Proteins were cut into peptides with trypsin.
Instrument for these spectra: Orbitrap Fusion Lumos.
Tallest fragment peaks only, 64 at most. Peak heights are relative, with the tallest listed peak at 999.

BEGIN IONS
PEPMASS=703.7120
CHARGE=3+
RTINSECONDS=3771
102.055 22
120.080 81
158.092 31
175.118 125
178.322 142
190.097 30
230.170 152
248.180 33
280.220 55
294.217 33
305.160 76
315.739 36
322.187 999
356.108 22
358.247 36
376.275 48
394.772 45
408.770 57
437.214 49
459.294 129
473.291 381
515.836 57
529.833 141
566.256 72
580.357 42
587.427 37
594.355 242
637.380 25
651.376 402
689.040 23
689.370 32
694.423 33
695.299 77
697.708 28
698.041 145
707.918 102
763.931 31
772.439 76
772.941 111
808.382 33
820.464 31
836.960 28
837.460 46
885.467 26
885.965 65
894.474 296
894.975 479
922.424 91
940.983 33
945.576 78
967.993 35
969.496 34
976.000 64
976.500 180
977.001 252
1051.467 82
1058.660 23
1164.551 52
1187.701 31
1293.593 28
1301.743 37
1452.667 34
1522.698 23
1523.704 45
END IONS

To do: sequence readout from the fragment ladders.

With m/z 703.7120 and charge 3+, the precursor has a neutral mass of 2108.114 Da.

The y ladder begins at 19.018 (water plus a proton) and is read from the C-terminus:
y1 175.118: +156.100 = R
y2 322.187: +147.069 = F
y3 437.214: +115.027 = D
y4 566.256: +129.042 = E
y5 695.299: +129.043 = E
y6 808.382: +113.083 = L/I
y7 922.424: +114.042 = N
y8 1051.467: +129.043 = E
y9 1164.551: +113.084 = L/I
y10 1293.593: +129.042 = a gap consistent with E
y(n) 1522.698: +229.105 = a mass that would fit Q + T
From the end of the y ladder to the whole peptide (MH+): 586.42 = K(+229.16) with the terminal +229.16

b series, N-terminal residue first, counted from a proton (1.007):
b1 587.427: +586.420 = K(+229.16) with the terminal +229.16
b(n) 945.576: +358.149 = a gap, not read here
b(n) 1058.660: +113.084 = L/I
b(n) 1187.701: +129.041 = E
b(n) 1301.743: +114.042 = N

Partial sequence: [TMT6plex]-K[TMT6plex]<229.105><129.042>LENLEEDFR. I and L are not distinguished.

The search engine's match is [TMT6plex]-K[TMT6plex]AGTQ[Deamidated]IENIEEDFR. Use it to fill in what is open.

AGT accounts for the 229.105 gap (calc. 229.106).
Q[Deamidated] accounts for the 129.042 gap (calc. 129.043).
Total: 2108.116 Da calculated, 2108.114 Da from the precursor.

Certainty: 0.99
Annotation: 322.187 y2; 894.975 b12(2+) iso1; 651.376 b8(2+); 473.291 b5(2+); 894.474 b12(2+); 594.355 b7(2+); 230.170 intact tag; 698.041 prec-NH3(3+); 529.833 b6(2+); 175.118 y1; 772.941 b10(2+) iso1; 707.918 b9(2+); 922.424 y7; 1051.467 y8; 120.080 imm. F; 945.576 b5; 695.299 y5; 772.439 b10(2+); 305.160 y2-NH3; 566.256 y4; 885.965 b12-NH3(2+); 408.770 b4(2+); 1164.551 y9; 437.214 y3; 837.460 b11(2+) iso1; 587.427 b1; 1301.743 b8; 358.247 b3(2+); 808.382 y6; 294.217 b1(2+); 158.092 y1-NH3; 763.931 b10-NH3(2+); 1187.701 b7; 836.960 b11(2+); 1293.593 y10; 697.708 prec-H2O(3+); 885.467 b12-H2O(2+); 1058.660 b6; 1522.698 y13; 102.055 imm. E